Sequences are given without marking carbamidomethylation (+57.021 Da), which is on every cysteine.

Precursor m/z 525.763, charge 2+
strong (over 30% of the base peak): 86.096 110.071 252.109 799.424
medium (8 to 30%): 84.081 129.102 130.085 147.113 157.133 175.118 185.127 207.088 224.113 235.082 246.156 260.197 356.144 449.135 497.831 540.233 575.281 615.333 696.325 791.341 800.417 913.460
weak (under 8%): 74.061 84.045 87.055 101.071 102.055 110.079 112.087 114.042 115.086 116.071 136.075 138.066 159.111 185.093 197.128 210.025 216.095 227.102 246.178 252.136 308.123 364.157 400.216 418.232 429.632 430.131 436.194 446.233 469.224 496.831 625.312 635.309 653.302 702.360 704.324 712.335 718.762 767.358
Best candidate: HNPSPEEIK (near certain)
Calculated monoisotopic mass: 1049.5142 Da
Share of listed intensity explained: 70%
Bonds covered: 6 of 8
From protein: Casein kinase I homolog HRR25 (HRR25, P29295)
Location: 357-365
Taxon: Saccharomyces cerevisiae
Neutral mass: 1049.511 Da
Stretches of unproven order: P5-E7
Peak identities: 110.071 immonium H, 252.109 b2, 86.096 immonium L/I, 799.424 y7, 147.113 y1, 235.082 b2-NH3, 129.102 y1-H2O, 84.081 immonium K-NH3, 615.333 y5, 130.085 y1-NH3, 356.144 internal PEE, 260.197 y2, 540.233 internal PSPEE, 791.341 b7, 224.113 a2, 913.460 y8, 102.055 immonium E, 227.102 internal PE, 702.360 y6, 84.045 immonium E-H2O, 436.194 b4, 400.216 y7²⁺, 87.055 immonium N, 185.093 internal PS

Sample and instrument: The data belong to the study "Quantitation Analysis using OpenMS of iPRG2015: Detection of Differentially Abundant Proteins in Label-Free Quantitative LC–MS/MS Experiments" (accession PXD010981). Species of origin: Saccharomyces cerevisiae. The sample: strain: S288c (ATCC 204508); material: tryptic digest of whole cells with spiked-in protein digests; spike-in mixture: sample 1. Proteolytic enzyme: trypsin. Instrument: Q Exactive (fragmentation by HCD).